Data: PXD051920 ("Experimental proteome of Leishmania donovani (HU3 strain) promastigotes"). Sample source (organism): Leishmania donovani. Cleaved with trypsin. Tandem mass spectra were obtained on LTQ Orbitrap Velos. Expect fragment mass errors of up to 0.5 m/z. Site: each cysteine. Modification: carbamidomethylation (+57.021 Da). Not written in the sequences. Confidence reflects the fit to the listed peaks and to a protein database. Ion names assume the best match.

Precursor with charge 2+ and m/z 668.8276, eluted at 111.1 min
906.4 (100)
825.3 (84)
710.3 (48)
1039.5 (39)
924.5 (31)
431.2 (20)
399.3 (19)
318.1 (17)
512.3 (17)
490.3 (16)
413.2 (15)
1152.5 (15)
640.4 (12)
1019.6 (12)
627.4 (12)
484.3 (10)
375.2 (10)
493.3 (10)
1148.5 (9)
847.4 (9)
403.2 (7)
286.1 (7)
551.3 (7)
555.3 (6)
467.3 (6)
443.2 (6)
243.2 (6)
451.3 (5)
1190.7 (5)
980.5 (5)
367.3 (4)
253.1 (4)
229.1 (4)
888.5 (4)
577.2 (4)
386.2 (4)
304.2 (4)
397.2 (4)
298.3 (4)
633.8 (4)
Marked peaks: y2 304.2, y3 375.2, y4 490.3, y6 710.3, y7 825.3, y8 924.5, y9 1039.5, y10 1152.5, b3 298.3, b4 413.2, b5 512.3, b6 627.4, b8 847.4, y2-H2O 286.1, y8-H2O 906.4, a5 484.3
Best match: ALIDVDGYDAER 0.99
Elemental formula: C57H89N15O22; Theoretical neutral mass: 1335.6307 Da; Bonds covered: 8 of 11; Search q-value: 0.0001